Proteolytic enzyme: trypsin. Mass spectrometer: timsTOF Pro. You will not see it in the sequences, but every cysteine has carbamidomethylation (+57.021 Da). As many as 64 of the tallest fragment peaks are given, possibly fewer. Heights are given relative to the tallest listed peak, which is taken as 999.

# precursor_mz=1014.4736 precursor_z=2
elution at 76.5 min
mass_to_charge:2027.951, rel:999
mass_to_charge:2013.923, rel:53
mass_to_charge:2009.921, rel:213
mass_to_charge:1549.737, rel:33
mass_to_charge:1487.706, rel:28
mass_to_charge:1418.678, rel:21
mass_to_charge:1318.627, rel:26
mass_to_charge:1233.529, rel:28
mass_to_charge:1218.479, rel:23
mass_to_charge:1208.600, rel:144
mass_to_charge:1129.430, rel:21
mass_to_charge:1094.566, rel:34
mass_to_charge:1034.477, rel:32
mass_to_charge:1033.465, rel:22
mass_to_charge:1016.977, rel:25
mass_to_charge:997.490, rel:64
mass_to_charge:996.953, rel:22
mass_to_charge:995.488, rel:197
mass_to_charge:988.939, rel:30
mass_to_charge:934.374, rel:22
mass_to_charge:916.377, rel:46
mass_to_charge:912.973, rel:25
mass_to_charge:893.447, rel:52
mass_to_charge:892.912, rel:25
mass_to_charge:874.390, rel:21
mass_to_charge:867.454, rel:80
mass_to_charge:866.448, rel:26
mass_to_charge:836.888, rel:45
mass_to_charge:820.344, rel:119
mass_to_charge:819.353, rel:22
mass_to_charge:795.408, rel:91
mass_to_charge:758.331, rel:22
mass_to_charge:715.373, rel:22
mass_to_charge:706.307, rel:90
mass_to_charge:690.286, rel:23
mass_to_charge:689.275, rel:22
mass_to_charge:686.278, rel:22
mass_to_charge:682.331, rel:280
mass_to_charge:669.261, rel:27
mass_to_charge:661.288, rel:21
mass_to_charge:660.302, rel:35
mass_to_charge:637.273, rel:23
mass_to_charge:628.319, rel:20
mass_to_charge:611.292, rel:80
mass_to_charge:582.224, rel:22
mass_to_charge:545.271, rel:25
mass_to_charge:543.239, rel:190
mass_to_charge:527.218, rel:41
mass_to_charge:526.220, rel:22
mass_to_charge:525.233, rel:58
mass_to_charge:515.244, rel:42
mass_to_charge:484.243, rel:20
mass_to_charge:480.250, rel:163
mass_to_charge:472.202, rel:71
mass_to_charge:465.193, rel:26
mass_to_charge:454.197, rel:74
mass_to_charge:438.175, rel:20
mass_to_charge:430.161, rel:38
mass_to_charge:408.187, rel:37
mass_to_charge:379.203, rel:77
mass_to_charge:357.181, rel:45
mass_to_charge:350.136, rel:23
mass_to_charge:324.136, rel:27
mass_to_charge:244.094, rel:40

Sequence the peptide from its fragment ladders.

The precursor ion (m/z 1014.4736, charge 2+) has a neutral mass of 2026.933 Da.

y series, C-terminal residue first, counted from water plus a proton (19.018):
y ion 379.203: +360.185 = an open gap
y ion 480.250: +101.047 = T
y ion 611.292: +131.042 = M
y ion 682.331: +71.039 = A
y ion 795.408: +113.077 = L/I
y ion 866.448: +71.040 = A
y ion 995.488: +129.040 = E
y ion 1094.566: +99.078 = V
y ion 1208.600: +114.034 = N
Step from the final y ion to the whole peptide (MH+): 819.34 = an open gap

b series | from N-terminus | start H+ (1.007):
b2 244.094: +243.087 = a gap, perhaps D + Q, or E + N, or G + W
b3 357.181: +113.087 = L/I
b4 472.202: +115.021 = D
b5 543.239: +71.037 = A
b6 706.307: +163.068 = Y
b7 820.344: +114.037 = N
b8 934.374: +114.030 = N
b ion 1233.529: +299.155 = a gap, perhaps L/I + W

Combined: {243.087}LDAYNNVEALAMT{360.185}. These steps give only the mass of each gap. Any L could be I.

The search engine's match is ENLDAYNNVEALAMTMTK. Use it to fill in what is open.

243.087: EN, 243.086 by calculation
360.185: MTK, 360.183 by calculation
The whole peptide comes to 2026.934 Da, against 2026.933 measured.

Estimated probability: 99%
Annotated peaks:
p	2027.951
y6	682.331
y9	995.488
b5	543.239
y4	480.250
y11	1208.600
b7	820.344
y7	795.408
b6	706.307
y5	611.292
y3	379.203
b4-H2O	454.197
b4	472.202
b5-H2O	525.233
b8-H2O	916.377
b3	357.181
a5	515.244
b2	244.094
y10	1094.566
b11	1233.529
y8	866.448
int(DAY)	350.136
b5-NH3	526.220
b6-NH3	689.275
b9	1033.465
b8	934.374